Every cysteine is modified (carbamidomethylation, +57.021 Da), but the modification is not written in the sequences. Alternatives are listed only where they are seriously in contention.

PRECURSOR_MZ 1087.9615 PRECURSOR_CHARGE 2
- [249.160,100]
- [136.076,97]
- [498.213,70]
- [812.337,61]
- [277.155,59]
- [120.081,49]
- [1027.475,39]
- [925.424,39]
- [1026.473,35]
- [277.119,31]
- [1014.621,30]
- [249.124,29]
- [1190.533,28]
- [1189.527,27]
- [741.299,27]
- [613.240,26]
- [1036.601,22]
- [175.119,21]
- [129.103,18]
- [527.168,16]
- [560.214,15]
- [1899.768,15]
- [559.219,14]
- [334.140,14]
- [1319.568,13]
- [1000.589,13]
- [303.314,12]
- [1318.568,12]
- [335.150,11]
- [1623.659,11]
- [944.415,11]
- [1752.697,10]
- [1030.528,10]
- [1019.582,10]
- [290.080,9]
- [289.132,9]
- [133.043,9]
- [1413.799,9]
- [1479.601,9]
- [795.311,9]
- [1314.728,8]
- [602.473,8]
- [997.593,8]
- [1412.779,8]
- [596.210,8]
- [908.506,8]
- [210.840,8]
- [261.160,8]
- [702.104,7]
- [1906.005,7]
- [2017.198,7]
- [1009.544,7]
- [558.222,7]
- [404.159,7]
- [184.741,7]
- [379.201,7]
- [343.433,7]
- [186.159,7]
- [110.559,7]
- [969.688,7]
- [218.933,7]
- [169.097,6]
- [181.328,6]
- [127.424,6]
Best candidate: YIFEGSCEYTLAQDYCR
Confidence in the match: high
Calculated mass: 2173.9085 Da
Species: Mus musculus
Neutral mass: 2173.908 Da
Fragment ions: a(2) 249.160, imm. Y 136.076, y(3) 498.213, y(6) 812.337, b(2) 277.155, imm. F 120.081, y(8) 13C 1027.475, y(7) 925.424, y(8) 1026.473, internal FE 277.119, internal FE-CO 249.124, y(9) 13C 1190.533, y(9) 1189.527, y(5) 741.299, y(4) 613.240, y(1) 175.119, internal FEG 334.140, y(10) 13C 1319.568, y(10) 1318.568, y(2) 335.150, internal CE 290.080, imm. C(cam) 133.043, y(6)-NH3 795.311, y(4)-NH3 596.210, internal IF 261.160

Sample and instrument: Material from Mus musculus was analysed. AT2 cells isolated, proteins extracted by MPLEx, reduced, alkylated, trypsin digested, C18 desalted; nanoLC (70 cm C18) on Q Exactive HF-X, data-dependent HCD, label-free. Conditions of this sample: strain: C57BL/6J; material: isolated lung alveolar type 2 cells; genotype: Sftpc I73T knock-in (I73T/CreERT). Digestion was done with trypsin. The experiment used HCD for fragmentation.